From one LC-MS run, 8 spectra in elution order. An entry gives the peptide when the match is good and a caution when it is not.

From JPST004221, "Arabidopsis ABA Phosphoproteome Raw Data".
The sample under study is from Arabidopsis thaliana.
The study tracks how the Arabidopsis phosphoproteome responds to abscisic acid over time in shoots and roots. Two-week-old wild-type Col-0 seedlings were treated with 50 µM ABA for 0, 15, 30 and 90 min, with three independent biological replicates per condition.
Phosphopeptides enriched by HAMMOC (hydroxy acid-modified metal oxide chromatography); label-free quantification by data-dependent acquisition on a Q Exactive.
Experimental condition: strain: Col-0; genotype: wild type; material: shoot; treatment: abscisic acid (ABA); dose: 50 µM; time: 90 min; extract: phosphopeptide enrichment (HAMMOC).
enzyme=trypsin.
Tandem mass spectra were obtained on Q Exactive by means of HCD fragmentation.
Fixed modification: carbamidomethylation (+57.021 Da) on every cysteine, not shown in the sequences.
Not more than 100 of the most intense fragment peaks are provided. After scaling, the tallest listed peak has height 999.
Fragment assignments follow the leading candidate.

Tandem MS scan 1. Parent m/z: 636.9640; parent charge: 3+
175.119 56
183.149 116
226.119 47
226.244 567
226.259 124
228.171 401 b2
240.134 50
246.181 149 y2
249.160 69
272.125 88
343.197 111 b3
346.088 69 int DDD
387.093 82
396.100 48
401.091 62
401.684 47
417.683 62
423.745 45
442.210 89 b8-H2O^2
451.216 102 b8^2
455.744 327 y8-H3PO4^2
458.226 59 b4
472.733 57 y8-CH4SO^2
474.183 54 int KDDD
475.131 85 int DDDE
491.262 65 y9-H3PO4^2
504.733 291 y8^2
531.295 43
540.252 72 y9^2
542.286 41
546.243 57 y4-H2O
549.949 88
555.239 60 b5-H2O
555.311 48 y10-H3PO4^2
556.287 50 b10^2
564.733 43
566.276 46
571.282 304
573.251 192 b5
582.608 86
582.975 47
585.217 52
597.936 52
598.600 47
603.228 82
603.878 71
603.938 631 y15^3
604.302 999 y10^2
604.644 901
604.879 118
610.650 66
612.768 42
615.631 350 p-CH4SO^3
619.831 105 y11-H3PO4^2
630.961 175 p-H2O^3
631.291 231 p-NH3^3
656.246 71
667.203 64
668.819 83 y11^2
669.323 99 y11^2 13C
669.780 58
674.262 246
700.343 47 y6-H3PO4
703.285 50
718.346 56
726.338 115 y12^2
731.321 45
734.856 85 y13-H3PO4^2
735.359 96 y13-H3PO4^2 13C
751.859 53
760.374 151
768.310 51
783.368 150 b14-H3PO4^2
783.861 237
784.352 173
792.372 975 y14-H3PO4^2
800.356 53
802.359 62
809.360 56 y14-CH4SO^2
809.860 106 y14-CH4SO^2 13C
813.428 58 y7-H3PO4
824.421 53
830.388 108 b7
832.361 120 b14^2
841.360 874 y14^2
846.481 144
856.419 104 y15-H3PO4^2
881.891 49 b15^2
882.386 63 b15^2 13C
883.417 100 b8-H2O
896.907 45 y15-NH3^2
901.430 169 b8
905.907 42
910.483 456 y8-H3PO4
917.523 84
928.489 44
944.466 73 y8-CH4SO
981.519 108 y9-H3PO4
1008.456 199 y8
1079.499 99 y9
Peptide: VKDDDEKAPLSM(ox)T(ph)HVK
Assignment confidence: fairly confident
Alternative assignments: VKDDDEKAPLS(ph)M(ox)THVK, doubtful
The fragments leave the site open.
Elemental formula: C77H130N21O31PS

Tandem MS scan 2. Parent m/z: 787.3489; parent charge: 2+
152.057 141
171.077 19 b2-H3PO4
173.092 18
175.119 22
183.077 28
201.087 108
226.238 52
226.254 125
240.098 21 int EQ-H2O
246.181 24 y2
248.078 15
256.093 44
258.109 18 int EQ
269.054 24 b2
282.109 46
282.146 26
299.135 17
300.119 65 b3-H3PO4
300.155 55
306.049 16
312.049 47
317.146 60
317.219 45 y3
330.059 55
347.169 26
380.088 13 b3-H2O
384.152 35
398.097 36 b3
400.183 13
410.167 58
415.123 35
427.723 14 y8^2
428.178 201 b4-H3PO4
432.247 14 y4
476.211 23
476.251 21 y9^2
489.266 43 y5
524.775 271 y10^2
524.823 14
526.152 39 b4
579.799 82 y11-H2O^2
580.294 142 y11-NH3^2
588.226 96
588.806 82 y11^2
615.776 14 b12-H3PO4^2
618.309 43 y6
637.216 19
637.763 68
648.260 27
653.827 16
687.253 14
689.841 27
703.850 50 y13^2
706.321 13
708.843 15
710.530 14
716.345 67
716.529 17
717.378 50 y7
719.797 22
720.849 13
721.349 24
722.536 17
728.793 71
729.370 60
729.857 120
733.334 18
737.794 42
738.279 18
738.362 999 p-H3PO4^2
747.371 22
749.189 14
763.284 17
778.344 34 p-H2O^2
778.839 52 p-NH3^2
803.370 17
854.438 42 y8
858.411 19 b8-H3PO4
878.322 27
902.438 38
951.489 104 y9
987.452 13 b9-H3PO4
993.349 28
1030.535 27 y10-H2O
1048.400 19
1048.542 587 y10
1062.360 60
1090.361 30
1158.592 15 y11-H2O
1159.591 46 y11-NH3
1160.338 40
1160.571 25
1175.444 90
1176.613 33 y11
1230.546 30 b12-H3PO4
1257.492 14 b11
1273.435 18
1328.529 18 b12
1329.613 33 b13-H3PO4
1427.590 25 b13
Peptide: S(ph)TEQPPHVEGDAVK
Assignment confidence: confident
Alternative assignments: none
Elemental formula: C63H101N18O27P; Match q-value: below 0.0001

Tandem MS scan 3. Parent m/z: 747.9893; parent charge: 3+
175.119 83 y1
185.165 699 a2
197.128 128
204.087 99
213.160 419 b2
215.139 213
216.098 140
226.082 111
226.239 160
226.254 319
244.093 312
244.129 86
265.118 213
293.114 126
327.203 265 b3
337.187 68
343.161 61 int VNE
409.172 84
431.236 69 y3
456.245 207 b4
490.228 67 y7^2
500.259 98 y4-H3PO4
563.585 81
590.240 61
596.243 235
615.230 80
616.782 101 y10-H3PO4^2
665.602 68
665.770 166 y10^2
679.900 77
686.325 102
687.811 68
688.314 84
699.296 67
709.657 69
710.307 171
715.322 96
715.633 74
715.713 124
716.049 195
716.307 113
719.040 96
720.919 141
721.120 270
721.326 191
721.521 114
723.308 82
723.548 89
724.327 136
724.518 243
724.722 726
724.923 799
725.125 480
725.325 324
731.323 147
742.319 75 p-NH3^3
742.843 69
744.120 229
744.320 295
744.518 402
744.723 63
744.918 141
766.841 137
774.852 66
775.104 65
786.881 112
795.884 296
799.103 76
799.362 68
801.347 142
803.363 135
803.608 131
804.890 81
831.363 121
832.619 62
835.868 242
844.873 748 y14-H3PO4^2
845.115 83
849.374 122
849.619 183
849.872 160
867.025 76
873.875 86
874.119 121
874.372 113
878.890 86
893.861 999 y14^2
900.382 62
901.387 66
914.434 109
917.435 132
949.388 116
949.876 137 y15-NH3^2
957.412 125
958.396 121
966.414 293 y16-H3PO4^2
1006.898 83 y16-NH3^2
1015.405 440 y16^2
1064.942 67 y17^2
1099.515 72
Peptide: LVNEPETEPSS(ph)PQRS(ph)QQR
Assignment confidence: leaning
Alternative assignments: LVNEPETEPS(ph)SPQRS(ph)QQR, doubtful
The fragments leave the site open.

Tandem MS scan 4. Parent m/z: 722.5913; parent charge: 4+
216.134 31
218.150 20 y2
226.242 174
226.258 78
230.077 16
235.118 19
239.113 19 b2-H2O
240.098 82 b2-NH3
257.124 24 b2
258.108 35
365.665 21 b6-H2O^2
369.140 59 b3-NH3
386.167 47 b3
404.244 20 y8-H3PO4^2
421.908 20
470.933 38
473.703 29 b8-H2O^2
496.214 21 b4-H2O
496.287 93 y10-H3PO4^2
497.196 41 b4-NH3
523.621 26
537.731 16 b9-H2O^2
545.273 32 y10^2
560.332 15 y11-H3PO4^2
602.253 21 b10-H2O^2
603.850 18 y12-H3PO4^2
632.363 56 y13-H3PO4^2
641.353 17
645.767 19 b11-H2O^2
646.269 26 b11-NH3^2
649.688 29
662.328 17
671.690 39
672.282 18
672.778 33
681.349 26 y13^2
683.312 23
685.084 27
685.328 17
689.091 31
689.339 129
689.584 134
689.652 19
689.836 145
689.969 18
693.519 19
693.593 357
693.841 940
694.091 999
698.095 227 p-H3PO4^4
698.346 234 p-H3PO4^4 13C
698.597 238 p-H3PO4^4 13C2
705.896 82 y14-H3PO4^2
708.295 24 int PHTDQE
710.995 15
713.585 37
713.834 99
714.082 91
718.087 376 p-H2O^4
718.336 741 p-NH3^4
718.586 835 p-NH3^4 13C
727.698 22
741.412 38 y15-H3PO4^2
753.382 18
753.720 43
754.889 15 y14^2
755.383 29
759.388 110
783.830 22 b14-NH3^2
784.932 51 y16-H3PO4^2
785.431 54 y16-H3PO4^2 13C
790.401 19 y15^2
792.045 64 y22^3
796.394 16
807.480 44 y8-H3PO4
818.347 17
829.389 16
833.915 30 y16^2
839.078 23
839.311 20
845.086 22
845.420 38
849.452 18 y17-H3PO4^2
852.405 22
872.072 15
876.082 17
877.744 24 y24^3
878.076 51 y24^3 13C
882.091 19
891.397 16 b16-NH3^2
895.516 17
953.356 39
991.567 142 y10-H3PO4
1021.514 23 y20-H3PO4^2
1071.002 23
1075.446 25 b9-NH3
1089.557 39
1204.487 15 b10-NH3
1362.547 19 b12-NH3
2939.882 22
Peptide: QQEQPHTDQESAFGSKPSPARPVS(ph)AK
Assignment confidence: leaning
Alternative assignments: QQEQPHTDQESAFGSKPS(ph)PARPVSAK, doubtful
The fragments leave the site open.

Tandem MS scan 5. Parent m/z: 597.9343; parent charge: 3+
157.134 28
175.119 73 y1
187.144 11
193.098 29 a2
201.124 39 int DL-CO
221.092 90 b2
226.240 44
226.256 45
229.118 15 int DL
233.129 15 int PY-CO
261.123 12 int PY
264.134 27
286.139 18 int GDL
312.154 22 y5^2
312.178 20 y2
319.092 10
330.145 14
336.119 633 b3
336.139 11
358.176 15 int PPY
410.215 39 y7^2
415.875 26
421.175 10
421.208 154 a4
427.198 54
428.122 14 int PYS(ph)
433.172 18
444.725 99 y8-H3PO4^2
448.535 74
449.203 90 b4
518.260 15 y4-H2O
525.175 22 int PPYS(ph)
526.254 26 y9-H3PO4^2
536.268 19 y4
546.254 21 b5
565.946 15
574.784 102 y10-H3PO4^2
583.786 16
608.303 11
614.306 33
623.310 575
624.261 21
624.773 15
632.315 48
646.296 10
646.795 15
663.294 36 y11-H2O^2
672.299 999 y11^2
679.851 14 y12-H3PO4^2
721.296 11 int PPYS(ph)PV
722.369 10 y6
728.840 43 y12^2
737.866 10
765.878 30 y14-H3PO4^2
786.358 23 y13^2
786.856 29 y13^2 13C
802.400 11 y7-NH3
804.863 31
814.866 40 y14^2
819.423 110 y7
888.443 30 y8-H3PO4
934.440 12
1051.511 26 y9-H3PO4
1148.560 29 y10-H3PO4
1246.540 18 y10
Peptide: YGDLPPYS(ph)PVSSHHR
Assignment confidence: confident
Alternative assignments: none
Elemental formula: C77H111N22O26P; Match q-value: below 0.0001

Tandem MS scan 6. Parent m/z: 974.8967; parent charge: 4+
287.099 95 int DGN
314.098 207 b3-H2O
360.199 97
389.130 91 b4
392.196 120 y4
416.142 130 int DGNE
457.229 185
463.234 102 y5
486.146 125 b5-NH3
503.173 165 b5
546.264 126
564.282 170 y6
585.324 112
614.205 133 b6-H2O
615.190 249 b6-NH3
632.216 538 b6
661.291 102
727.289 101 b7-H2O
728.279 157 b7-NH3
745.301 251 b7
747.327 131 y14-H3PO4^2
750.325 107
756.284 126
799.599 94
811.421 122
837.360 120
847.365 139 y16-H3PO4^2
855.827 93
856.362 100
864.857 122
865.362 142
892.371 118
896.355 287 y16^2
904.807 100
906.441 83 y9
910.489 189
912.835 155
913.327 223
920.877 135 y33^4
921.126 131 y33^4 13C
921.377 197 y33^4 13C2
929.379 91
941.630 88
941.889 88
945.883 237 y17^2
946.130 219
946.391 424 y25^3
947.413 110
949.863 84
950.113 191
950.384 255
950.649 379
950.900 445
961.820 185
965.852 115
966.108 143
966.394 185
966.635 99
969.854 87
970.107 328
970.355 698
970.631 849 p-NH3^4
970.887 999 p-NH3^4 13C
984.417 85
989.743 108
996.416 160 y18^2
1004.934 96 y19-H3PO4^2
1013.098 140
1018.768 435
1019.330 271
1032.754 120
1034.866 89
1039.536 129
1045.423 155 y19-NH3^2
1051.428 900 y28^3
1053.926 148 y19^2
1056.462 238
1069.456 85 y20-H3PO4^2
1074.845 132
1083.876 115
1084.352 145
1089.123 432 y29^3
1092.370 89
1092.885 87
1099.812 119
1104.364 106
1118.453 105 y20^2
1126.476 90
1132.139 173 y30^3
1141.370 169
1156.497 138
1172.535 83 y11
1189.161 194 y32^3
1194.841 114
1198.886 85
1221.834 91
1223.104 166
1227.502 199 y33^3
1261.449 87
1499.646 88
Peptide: DTDGNEIGEETKDEQEDTVAEHS(ph)DHEENVTAMGGK
Assignment confidence: confident
Alternative assignments: none
Elemental formula: C151H235N44O73PS; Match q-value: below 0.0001

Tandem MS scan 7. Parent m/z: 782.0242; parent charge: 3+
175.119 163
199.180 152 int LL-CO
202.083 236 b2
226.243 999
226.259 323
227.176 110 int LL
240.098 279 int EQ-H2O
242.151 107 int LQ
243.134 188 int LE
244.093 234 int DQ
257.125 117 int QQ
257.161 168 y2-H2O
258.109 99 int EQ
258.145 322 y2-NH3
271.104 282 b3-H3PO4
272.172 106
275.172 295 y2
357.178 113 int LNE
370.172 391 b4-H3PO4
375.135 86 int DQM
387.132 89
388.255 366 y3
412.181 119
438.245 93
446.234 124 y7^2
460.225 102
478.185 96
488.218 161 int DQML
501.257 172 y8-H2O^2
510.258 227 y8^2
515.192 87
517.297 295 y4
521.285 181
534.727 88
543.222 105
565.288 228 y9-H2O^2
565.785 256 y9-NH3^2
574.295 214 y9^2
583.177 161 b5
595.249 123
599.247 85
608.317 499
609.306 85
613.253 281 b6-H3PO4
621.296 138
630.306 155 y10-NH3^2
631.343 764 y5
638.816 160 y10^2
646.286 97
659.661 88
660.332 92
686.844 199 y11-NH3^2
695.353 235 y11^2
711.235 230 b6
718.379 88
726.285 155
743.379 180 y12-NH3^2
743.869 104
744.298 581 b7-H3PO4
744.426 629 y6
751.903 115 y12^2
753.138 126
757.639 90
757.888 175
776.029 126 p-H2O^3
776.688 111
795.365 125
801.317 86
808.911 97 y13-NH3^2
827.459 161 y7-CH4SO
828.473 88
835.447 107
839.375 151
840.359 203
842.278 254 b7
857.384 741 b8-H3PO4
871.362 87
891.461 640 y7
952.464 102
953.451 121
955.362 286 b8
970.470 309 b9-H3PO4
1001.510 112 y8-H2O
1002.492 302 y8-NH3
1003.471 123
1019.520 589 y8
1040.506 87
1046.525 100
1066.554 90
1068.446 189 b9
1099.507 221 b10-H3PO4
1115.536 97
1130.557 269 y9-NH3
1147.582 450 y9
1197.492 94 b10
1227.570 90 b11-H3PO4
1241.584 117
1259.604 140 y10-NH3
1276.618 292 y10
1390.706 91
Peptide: SNS(ph)VDQMLLEQQM(ox)LNELQK
Assignment confidence: leaning
Alternative assignments: S(ph)NSVDQMLLEQQM(ox)LNELQK, doubtful
The fragments leave the site open.

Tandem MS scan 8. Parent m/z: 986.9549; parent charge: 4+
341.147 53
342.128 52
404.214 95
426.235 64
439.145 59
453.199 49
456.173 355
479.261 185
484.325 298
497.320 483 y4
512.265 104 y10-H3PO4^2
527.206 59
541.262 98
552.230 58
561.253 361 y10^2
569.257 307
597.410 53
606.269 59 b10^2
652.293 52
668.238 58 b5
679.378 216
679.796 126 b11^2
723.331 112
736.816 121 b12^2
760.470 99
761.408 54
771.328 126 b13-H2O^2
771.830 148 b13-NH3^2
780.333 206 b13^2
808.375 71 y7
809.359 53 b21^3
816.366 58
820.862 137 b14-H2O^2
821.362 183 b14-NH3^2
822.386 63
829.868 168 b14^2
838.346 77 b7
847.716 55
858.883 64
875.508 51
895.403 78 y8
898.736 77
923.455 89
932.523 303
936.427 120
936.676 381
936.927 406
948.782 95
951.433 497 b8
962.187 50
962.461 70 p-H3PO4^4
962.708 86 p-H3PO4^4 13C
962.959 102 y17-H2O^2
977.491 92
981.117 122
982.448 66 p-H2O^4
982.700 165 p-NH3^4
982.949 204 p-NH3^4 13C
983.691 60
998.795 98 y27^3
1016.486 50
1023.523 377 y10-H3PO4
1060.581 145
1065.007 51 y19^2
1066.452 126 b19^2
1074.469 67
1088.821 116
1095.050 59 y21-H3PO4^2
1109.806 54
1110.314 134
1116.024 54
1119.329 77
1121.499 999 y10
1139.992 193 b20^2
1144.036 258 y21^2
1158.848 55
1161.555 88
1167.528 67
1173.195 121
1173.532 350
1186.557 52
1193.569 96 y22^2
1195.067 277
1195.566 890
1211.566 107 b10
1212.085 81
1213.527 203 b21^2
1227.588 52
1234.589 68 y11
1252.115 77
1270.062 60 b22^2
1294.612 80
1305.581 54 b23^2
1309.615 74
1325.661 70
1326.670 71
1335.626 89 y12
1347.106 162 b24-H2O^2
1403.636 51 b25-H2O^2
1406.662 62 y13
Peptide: DYHDHIGLPYM(ox)NSVGTADEFFLATIPESSGS(ph)PPKR
Assignment confidence: fairly confident
Alternative assignments: DYHDHIGLPYM(ox)NSVGTADEFFLATIPESS(ph)GSPPKR, doubtful
The fragments leave the site open.
Elemental formula: C172H255N44O59PS